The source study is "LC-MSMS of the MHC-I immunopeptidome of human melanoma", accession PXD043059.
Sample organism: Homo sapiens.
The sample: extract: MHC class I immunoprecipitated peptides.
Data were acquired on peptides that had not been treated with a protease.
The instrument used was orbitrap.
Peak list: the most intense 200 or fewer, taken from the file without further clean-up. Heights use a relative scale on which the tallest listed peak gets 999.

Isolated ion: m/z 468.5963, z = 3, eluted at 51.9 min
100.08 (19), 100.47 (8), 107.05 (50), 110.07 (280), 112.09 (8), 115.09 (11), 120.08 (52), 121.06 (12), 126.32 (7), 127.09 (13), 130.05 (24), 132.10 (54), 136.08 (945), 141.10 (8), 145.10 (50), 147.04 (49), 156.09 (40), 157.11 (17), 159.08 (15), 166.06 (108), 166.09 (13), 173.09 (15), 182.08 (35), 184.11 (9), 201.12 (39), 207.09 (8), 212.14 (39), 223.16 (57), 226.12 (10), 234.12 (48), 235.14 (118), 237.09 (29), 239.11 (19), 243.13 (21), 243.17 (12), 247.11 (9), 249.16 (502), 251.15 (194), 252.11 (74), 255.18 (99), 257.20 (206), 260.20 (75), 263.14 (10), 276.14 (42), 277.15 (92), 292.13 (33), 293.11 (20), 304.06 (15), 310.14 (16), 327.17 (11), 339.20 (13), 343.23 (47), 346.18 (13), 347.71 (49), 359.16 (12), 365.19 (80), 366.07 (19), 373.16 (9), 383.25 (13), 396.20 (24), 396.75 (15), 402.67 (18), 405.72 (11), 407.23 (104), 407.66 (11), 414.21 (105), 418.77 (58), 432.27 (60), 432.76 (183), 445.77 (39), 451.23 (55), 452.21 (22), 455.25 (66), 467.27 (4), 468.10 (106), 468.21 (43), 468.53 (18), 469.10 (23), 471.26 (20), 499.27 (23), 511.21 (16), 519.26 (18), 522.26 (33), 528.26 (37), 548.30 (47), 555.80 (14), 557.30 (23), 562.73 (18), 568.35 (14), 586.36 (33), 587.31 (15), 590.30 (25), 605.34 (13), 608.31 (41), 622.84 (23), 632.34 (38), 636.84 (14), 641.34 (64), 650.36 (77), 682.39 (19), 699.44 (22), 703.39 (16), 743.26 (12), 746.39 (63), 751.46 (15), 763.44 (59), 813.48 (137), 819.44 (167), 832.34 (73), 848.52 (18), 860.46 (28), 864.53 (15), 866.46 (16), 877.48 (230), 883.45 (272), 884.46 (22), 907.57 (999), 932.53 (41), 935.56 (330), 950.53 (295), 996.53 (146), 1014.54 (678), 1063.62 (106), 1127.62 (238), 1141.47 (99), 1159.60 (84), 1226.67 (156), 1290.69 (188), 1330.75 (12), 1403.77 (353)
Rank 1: IYIHNIKDM(+15.99)KL
Probability: 99%
Molecular formula: C64H106N16O17S | Monoisotopic mass: 1402.7643 Da | Error: +2.0 ppm | Intensity explained: 50% | Bond coverage: 10 of 10 | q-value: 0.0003 | Protein match: WD repeat domain phosphoinositide-interacting protein 1 (WIPI1, Q5MNZ9) | Taxon: Homo sapiens | Observed mass: 1402.767 Da | Residues the ladder does not order: none
Peak labels: 132.10 y1, 260.20 y2, 407.23 y3, 522.26 y4, 650.36 y5, 763.44 y6, 877.48 y7, 1014.54 y8, 1127.62 y9, 1290.69 y10, 277.15 b2, 641.34 b5, 636.84 b10 2+, 243.17 y2-NH3, 343.23 y3-CH4SO, 586.36 y5-CH4SO, 632.34 y5-H2O, 699.44 y6-CH4SO, 813.48 y7-CH4SO, 860.46 y7-NH3, 996.53 y8-H2O, 499.27 y8-NH3 2+, 1063.62 y9-CH4SO, 555.80 y9-NH3 2+, 249.16 a2, 1403.77 parent, 223.16 IH-CO internal, 251.15 IH internal, 252.11 HN internal, 276.14 M(+15.99)K internal, 365.19 IHN internal, 414.21 YIH internal, 519.26 KDM(+15.99)K internal, 528.26 YIHN internal, 110.07 Imm-H, 136.08 Imm-Y